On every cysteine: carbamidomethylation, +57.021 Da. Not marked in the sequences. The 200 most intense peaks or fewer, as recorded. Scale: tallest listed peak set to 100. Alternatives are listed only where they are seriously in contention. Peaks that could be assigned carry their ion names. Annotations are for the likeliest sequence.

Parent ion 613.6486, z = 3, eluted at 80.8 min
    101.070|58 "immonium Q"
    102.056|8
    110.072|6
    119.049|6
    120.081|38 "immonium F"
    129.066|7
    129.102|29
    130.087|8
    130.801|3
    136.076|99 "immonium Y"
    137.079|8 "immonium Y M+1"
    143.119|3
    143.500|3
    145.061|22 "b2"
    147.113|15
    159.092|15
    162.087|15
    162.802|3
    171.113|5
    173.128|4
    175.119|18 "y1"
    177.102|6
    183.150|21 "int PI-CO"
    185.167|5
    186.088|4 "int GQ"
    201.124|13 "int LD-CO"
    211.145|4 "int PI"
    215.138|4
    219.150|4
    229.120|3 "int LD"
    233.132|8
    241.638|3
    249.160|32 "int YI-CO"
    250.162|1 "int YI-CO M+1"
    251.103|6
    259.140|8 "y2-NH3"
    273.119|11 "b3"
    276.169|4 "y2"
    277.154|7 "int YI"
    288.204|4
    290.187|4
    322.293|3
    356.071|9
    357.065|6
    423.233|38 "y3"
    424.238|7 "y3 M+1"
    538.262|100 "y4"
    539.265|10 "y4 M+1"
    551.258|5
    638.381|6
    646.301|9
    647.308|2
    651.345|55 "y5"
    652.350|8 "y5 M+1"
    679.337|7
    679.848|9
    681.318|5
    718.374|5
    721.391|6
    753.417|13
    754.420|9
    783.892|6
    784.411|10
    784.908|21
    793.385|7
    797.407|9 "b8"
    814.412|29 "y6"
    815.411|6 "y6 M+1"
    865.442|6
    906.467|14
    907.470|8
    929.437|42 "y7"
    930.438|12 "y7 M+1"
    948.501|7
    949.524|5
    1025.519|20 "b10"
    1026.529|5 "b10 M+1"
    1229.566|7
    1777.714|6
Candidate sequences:
#1 SGQPIKDALDYIDFTR (confidence 99%)
PTMs: none
Theoretical neutral mass: 1837.9210 Da
Precursor mass error: +1.6 ppm
Share of listed intensity explained: 66%
Bond coverage: 10 of 15
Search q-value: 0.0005
Organism: Drosophila melanogaster
Precursor neutral mass: 1837.924 Da
Stretches of unproven order: S1-G2, P4-A8

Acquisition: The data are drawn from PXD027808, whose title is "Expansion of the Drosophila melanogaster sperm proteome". Source species: Drosophila melanogaster. Sample details: strain: w1118; material: sperm from seminal vesicles; time: 7 days old; medium: cornmeal medium. The protease used was trypsin. Instrument of acquisition: Q Exactive.